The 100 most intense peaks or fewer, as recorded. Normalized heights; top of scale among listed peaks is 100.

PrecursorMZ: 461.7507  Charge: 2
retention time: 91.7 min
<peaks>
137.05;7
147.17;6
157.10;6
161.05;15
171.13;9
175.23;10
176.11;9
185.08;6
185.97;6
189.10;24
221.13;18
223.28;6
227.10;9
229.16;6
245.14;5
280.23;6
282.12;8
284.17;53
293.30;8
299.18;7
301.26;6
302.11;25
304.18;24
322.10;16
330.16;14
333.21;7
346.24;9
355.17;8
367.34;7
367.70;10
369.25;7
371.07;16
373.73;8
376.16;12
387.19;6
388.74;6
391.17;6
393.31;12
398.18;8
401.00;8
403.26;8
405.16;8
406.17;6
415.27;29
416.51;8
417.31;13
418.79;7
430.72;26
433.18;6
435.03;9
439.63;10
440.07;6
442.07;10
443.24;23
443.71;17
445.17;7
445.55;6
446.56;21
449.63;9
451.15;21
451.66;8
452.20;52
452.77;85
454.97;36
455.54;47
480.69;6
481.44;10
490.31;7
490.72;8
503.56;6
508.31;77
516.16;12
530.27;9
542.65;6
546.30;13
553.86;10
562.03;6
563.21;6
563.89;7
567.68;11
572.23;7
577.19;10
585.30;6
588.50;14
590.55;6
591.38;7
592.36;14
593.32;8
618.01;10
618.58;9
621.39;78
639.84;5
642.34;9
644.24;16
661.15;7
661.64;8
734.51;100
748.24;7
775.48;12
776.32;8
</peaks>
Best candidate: TSLLDAFR
Est. probability: 0.99
Formula: C41H67N11O13
Monoisotopic mass: 921.4920 Da
Mass error: -5.6 ppm
Bonds covered: 6 of 7
Measured neutral mass: 921.487 Da
Marked peaks:
  175.23 y1
  322.10 y2
  393.31 y3
  508.31 y4
  621.39 y5
  734.51 y6
  367.70 y6 2+
  189.10 b2
  302.11 b3
  415.27 b4
  530.27 b5
  157.10 y1-H2O
  304.18 y2-H2O
  376.16 y3-NH3
  490.31 y4-H2O
  171.13 b2-H2O
  284.17 b3-H2O
  161.05 a2
  452.77 precursor-H2O 2+

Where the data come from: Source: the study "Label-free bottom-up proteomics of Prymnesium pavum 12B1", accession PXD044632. Sampled organism(s): Prymnesium parvum. Conditions of this sample: strain: 12B1; material: lyophilized cell pellet; extract: tryptic peptides (urea/SDS lysate). Digested with trypsin. Acquired on Orbitrap Fusion with CID. Fragments were measured at unit resolution, so match them within 0.5 m/z.